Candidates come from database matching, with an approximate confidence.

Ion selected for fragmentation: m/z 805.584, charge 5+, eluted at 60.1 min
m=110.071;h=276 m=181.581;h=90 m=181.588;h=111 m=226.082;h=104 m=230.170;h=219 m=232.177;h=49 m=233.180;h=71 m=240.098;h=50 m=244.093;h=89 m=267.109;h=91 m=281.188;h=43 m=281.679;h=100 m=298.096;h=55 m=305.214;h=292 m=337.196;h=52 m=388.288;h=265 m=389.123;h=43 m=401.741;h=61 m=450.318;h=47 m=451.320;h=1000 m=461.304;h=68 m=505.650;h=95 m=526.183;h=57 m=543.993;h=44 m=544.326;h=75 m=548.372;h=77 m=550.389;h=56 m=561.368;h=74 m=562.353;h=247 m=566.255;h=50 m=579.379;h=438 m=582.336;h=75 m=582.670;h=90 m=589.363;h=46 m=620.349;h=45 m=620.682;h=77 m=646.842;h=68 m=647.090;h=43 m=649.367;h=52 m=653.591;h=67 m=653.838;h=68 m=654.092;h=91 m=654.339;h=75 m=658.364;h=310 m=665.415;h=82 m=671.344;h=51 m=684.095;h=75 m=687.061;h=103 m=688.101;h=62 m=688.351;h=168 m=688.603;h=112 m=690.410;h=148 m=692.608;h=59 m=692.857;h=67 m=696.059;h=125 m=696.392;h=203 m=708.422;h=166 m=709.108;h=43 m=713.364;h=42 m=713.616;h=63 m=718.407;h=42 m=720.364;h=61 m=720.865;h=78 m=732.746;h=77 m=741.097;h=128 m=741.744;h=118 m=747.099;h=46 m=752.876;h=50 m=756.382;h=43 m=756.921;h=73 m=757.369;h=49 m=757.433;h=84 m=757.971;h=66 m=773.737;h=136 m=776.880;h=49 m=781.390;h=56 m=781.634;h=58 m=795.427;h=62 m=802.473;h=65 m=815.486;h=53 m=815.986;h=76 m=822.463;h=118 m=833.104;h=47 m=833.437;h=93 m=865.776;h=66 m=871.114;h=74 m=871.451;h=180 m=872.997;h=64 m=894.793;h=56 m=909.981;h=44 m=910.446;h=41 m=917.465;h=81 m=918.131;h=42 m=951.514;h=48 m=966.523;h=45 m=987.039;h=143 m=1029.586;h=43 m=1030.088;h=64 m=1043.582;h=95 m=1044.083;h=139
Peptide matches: {"(+304.21)-TK(+304.21)K(+304.21)EDDDNNIHC(+57.02)NNS(+79.97)S(+79.97)QENEQK(+304.21)": "99%"}
PTMs: a TMTpro tag on the N-terminus, a TMTpro tag on K2, a TMTpro tag on K3, carbamidomethylation on C12, phosphorylation on S15, phosphorylation on S16 and a TMTpro tag on K22; Formula: C134[13C]28H265N39[15N]8O64P2S; Bond coverage: 14 of 21; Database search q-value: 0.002; Protein match: Splicing factor 1 (PF3D7_1321700, Q8IE99); Organism: Plasmodium falciparum; Observed mass: 4022.884 Da; Stretches of unproven order: T1-D5, C12-N13, S15-Q17
Peak labels: 110.071 immonium H; 281.679 y2-NH3++; 305.214 tag ion; 389.123 int. C(+57.02)NN; 451.320 y1+; 505.650 b5+++; 526.183 int. HC(+57.02)NN; 543.993 b6+++; 544.326 b6+++ isotope; 561.368 y2-H2O+; 562.353 y2-NH3+; 579.379 y2+; 582.336 b7+++; 582.670 b7+++ isotope; 620.349 b8+++; 620.682 b8+++ isotope; 658.364 b9+++; 690.410 y3-H2O+; 696.059 b10+++; 696.392 b10+++ isotope; 708.422 y3+; 741.744 b11+++; 757.971 b5++; 815.486 b6++; 815.986 b6++ isotope; 822.463 y4+; 833.104 b13+++; 833.437 b13+++ isotope; 871.114 b14+++; 871.451 b14+++ isotope; 872.997 b7++; 951.514 y5+; 987.039 b9++; 1043.582 b10++; 1044.083 b10++ isotope

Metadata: The specimen is from Plasmodium falciparum 3D7. Recorded for this sample: strain: 3D7; material: schizonts; treatment: compound 2 for 2 h then washout for 15 min; extract: phosphopeptides (SMOAC TiO2 and Fe-NTA), high pH reversed-phase fraction; tmt mix: PKG-GFP control, pkg T695A and pkg T695E lines (rapamycin treated), 3 biological x 2 technical replicates; fraction: 4. Digestion was done with trypsin. Mass spectrometer: Orbitrap Eclipse. Fragmentation method: HCD.